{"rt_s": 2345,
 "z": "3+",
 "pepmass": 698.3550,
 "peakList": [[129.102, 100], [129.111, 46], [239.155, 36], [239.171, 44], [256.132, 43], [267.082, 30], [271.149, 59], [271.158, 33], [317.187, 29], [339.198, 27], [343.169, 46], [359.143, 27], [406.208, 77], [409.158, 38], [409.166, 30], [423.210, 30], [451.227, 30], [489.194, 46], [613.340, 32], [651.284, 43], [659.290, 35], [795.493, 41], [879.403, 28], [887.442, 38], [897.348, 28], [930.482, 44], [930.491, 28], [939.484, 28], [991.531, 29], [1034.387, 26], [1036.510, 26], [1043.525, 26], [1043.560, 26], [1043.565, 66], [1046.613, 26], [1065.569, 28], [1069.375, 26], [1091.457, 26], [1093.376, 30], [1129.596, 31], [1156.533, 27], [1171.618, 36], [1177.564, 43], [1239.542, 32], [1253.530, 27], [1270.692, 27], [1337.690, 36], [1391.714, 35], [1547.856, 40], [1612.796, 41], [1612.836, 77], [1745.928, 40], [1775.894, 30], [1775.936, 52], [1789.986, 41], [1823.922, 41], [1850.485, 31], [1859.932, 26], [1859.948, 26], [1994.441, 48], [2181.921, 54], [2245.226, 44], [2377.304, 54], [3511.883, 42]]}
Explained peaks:
359.143	b4-H2O
930.482	b10
1043.560	b11
1171.618	b12
1270.692	b13
1612.836	b16
1775.894	b17
Peptide candidates:
1) GFGDLKSPAGLQVLNDYLAD (0.90)
Chemical formula: C94H145N23O31
Calculated mass: 2092.0477 Da
Mass error: -2.2 ppm
Explained intensity: 11%
Backbone bonds with an ion: 6 of 19
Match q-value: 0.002

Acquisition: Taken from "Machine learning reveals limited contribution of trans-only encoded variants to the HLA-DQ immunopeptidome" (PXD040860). Derived from Homo sapiens. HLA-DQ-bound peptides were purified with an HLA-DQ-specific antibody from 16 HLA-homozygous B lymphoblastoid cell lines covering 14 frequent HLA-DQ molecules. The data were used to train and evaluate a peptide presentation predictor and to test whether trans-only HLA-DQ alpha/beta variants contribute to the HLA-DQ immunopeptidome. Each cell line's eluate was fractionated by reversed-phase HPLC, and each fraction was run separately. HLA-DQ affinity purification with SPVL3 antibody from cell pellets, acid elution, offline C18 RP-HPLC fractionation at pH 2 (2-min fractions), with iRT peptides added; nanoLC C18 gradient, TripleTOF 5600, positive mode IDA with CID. Conditions of this sample: run type: fraction series; strain: IHW09004; material: HLA-homozygous B lymphoblastoid cells; medium: RPMI with 15% fetal bovine serum and sodium pyruvate; extract: HLA-DQ-bound peptides (SPVL3 antibody affinity eluate); fraction: RP-HPLC fraction 26. The workflow contained no protease digestion step. Note that the instrument was TripleTOF 5600.